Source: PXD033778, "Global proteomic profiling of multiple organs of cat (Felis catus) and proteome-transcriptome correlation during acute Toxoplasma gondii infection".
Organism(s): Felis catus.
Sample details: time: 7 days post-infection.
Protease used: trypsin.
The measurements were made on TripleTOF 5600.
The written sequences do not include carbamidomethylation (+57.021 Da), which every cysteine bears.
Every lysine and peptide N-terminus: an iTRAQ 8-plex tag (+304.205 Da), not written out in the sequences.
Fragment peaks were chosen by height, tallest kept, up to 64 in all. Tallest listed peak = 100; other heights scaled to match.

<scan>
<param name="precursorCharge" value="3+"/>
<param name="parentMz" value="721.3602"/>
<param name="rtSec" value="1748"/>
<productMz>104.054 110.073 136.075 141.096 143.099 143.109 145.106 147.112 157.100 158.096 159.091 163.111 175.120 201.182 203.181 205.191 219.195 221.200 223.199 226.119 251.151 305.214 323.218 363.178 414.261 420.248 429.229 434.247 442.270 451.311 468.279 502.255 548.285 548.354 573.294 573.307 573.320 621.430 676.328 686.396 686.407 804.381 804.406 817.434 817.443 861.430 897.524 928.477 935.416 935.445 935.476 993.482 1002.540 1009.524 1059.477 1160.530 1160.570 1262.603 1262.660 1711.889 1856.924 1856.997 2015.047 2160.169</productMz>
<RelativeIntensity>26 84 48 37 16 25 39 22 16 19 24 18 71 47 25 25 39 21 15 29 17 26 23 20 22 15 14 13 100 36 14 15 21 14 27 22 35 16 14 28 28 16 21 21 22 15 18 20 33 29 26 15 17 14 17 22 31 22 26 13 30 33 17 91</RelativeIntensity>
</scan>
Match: HMIMANPQMQQLMER
Confidence in the match: 99%
Could also be: nothing close
Chemical formula: C83[13C]7H152N27[15N]O25S4
Calculated mass: 2161.0571 Da
Error: +0.8 ppm
Explained intensity: 28%
Backbone bonds with an ion: 9 of 14
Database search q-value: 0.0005
Protein's organism: Felis catus
Peak labels: 442.270 = b1 | 110.073 = imm H | 175.120 = y1 | 1160.570 = y9 | 935.445 = y7 | 686.396 = b3 | 104.054 = imm M | 305.214 = tag ion | 573.307 = b2 | 548.285 = y4 | 804.406 = y6 | 817.434 = b4